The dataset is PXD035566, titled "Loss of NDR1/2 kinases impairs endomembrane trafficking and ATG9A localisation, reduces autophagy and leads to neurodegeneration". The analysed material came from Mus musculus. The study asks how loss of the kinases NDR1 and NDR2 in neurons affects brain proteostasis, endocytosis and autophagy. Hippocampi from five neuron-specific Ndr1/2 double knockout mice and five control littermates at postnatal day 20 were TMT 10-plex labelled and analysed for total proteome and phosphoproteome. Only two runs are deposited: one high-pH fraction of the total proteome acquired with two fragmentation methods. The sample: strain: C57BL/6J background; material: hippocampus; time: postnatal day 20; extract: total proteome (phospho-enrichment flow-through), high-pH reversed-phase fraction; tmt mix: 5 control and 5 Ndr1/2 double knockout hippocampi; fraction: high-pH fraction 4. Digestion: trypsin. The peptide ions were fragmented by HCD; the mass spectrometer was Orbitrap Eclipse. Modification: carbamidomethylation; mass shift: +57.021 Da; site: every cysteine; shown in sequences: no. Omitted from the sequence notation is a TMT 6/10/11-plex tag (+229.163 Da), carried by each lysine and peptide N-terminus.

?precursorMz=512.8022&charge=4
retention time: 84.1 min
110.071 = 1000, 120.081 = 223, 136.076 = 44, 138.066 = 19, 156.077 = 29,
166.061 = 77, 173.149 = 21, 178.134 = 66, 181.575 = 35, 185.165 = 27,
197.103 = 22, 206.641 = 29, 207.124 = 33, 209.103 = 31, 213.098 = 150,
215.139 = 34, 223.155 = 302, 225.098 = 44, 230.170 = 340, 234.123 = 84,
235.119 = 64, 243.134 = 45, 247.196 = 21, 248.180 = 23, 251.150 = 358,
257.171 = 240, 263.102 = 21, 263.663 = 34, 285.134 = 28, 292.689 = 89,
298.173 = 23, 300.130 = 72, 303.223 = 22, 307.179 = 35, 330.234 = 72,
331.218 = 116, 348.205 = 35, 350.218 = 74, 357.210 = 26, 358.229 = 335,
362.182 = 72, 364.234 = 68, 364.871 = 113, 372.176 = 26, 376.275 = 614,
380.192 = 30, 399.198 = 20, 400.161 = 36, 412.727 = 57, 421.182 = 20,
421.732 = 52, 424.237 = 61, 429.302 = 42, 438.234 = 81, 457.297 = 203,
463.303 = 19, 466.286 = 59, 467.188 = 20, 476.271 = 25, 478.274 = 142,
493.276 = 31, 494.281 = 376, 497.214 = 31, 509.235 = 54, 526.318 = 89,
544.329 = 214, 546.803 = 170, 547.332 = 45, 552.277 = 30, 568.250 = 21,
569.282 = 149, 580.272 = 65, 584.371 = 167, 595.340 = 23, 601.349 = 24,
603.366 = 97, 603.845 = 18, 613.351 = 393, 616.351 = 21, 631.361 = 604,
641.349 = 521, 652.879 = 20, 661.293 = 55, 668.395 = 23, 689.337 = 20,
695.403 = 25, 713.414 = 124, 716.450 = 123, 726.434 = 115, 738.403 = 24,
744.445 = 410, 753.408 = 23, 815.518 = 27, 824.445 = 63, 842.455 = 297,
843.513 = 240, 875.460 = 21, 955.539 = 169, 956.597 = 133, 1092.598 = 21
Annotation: {"y1": 376.275, "y2++": 257.171, "y3": 584.371, "y3++": 292.689, "y4": 713.414, "y4++": 357.210, "y5": 842.455, "y5++": 421.732, "y6": 955.539, "y6++": 478.274, "y7": 1092.598, "y7++": 546.803, "y7+++": 364.871, "y9++": 652.879, "b1": 358.229, "b2": 457.297, "b3": 544.329, "b4": 631.361, "b5": 744.445, "b6": 843.513, "b7": 956.597, "b8++": 547.332, "b10++": 668.395, "y4-H2O": 695.403, "y4-H2O++": 348.205, "y5-H2O": 824.445, "y5-H2O++": 412.727, "b3-H2O": 526.318, "b4-H2O": 613.351, "b5-H2O": 726.434, "a1": 330.234, "a2": 429.302, "a4": 603.366, "a5": 716.450, "a6": 815.518, "internal AH": 209.103, "internal IE-CO": 215.139, "internal LH-CO": 223.155, "internal IE": 243.134, "internal LH": 251.150, "internal VLH": 350.218, "internal HIE-H2O": 362.182, "internal LHI": 364.234, "internal IEE": 372.176, "internal HIE": 380.192, "internal LVLH": 463.303, "internal EEAH": 467.188, "internal LHIE": 493.276, "internal HIEE": 509.235, "immonium H": 110.071, "whole tag": 230.170}
Sequence: QVSSLVLHIEEAHK, secure, 99%
Share of listed intensity explained: 72% | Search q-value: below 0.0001 | Precursor neutral mass: 2047.180 Da